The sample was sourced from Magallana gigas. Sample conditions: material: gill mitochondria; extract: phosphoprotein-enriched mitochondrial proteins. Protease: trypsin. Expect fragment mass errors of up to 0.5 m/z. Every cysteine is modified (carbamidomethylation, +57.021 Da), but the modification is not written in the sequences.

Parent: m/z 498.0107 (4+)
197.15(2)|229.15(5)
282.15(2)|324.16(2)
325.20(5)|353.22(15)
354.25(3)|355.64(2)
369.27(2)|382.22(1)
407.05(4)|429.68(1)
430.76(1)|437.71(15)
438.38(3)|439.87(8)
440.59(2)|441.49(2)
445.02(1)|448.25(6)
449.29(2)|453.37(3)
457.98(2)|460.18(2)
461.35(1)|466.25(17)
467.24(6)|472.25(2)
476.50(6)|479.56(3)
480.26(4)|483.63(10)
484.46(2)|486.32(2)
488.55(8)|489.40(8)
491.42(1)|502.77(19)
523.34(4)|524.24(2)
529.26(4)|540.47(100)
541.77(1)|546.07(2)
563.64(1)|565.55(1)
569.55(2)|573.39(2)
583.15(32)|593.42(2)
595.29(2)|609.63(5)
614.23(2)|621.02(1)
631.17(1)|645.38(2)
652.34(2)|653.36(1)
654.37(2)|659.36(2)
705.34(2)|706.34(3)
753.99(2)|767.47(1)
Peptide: ELGALGMVHAENGHLIAEK (0.90)
Modified residues: none; Molecular formula: C86H141N25O27S; Mass error: -0.6 ppm; Matched intensity: 61%; Observed mass: 1988.014 Da
Assigned peaks: [(460.18, "y_4"), (573.39, "y_5"), (659.36, "y_12^2+"), (439.87, "y_12^3+"), (483.63, "y_13^3+"), (502.77, "y_14^3+"), (540.47, "y_15^3+"), (583.15, "y_17^3+"), (282.15, "b_3-H2O"), (353.22, "b_4-H2O"), (466.25, "b_5-H2O"), (523.34, "b_6-H2O"), (354.25, "b_4-H2O M+1"), (467.24, "b_5-H2O M+1")]